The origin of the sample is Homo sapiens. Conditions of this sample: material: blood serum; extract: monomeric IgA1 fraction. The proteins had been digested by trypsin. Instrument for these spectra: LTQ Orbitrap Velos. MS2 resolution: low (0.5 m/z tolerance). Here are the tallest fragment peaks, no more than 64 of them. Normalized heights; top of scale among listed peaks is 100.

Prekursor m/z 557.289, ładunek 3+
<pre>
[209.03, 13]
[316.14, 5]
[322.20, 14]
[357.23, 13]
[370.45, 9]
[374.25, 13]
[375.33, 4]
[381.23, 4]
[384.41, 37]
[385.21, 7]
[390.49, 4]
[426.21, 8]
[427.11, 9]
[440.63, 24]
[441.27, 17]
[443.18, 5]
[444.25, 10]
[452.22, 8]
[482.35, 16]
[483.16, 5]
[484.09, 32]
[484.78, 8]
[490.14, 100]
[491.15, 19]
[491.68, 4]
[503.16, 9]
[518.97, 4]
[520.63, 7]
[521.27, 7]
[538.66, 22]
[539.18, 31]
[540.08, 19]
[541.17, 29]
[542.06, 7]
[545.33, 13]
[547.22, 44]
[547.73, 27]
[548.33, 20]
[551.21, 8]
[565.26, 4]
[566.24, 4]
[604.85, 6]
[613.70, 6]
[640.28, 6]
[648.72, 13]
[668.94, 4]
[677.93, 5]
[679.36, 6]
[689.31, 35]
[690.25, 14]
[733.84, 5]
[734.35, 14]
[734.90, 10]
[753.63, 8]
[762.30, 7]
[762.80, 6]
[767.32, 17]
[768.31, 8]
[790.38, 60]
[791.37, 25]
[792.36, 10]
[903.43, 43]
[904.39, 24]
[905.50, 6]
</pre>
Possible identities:
  SDLKDAHLTWEVAGK 99%
Modified residues: none | Monoisotopic mass: 1668.8471 Da | Explained intensity: 56% | Cleavage: one end was not made by the enzyme
Explained peaks: b3 (316.14); y4-NH3 (357.23); y4 (374.25); y4 M+1 (375.33); b7²⁺ (384.41); b4-H2O (426.21); b4-NH3 or b11-H2O³⁺ (427.11); b8²⁺ (440.63); b4 (444.25); y8²⁺ or y12³⁺ (452.22); b9-H2O²⁺ (482.35); y13³⁺ (490.14); y5 (503.16); b5-H2O (541.17); b5-H2O M+1 (542.06); y11²⁺ (613.70); b11²⁺ (648.72); y12²⁺ (677.93); y6 (689.31); y6 M+1 (690.25); b13²⁺ (733.84); b14²⁺ (762.30); b7 (767.32); b7 M+1 (768.31); y7 (790.38); y7 M+1 (791.37); y8 (903.43); y8 M+1 (904.39)